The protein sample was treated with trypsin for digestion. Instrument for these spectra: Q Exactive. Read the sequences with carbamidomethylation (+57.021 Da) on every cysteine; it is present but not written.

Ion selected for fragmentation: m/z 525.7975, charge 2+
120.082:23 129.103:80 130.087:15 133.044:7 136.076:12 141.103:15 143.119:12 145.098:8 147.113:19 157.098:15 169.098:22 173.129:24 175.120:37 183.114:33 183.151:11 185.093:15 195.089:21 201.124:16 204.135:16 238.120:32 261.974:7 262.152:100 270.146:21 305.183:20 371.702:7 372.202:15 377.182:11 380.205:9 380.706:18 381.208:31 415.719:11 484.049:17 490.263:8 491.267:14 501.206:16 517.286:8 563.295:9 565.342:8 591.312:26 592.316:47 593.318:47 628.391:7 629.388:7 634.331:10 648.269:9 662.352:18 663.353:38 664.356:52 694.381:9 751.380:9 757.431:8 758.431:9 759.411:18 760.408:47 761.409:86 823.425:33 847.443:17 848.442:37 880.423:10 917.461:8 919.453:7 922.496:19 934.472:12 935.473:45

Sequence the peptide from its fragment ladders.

Given a precursor m/z of 525.7975 and a charge of 2+, the neutral mass equals 1049.580 Da.

Series: y; read from: C-terminus; start: water plus a proton (19.018):
y1 147.113: +128.095 = K
y2 204.135: +57.022 = G
y3 305.183: +101.048 = T
y5 565.342: +260.159 = a gap (could be F + L/I, in either order)
y6 694.381: +129.039 = E
y7 823.425: +129.044 = E
y8 922.496: +99.071 = V
Step from the last y ion to MH+: 128.09 = K

Reading, N- to C-terminus: KVEE<260.159>TGK (unresolved stretches are given as masses).

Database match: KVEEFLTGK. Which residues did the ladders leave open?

Gap 260.159 -> FL (260.152)
Calculated mass 1049.576 Da; observed 1049.580 Da.

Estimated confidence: almost certain, 99%
Ions assigned:
immonium F: 120.082
y1-H2O: 129.103
y1-NH3: 130.087
y1: 147.113
y4-NH3^2: 201.124
y2: 204.135
y3: 305.183
b7-NH3^2: 415.719
prec-NH3^2: 517.286
y5: 565.342
y6: 694.381
y7: 823.425
y8: 922.496